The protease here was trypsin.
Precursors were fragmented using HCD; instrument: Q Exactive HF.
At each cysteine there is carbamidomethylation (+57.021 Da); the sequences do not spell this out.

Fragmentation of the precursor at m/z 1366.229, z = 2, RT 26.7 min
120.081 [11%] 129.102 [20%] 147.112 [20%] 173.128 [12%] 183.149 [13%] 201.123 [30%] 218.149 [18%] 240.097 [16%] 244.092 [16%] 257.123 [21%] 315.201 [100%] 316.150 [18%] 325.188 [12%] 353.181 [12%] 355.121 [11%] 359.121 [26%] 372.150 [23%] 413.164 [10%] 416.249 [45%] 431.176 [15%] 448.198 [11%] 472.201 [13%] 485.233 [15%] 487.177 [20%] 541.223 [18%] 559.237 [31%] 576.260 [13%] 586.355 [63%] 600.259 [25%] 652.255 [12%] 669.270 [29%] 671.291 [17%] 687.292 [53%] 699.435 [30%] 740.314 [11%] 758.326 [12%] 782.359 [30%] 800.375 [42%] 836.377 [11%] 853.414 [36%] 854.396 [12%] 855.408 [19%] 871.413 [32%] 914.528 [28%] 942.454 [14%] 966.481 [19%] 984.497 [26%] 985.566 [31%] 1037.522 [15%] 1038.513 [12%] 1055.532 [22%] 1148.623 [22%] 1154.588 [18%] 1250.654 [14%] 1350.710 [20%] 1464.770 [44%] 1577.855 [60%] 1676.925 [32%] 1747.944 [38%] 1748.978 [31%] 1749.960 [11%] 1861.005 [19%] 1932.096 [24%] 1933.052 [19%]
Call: SLDDQQIALAVINTTYASQIGLTPAK [very strong]
Formula: C120H199N31O41; Monoisotopic mass: 2730.4440 Da; Share of listed intensity explained: 73%; Bond coverage: 21 of 25
Ion assignments:
y1-H2O+: 129.102
y1+: 147.112
a2+: 173.128
b2+: 201.123
y2+: 218.149
DQ internal: 244.092
QQ internal: 257.123
y3+: 315.201
b3+: 316.150
DDQ internal: 359.121
DQQ internal: 372.150
b4-H2O+: 413.164
y4+: 416.249
b4+: 431.176
LDDQ internal: 472.201
DQQI internal: 485.233
DDQQ internal: 487.177
b5-H2O+: 541.223
b5+: 559.237
y6+: 586.355
b6+: 687.292
y7+: 699.435
b7-H2O+: 782.359
b7+: 800.375
b8+: 871.413
y9+: 914.528
b9-H2O+: 966.481
b9+: 984.497
y10+: 985.566
b10-H2O+: 1037.522
b10-NH3+: 1038.513
b10+: 1055.532
y11+: 1148.623
b12-NH3+: 1250.654
y13+: 1350.710
y14+: 1464.770
y15+: 1577.855
y16+: 1676.925
y17+: 1747.944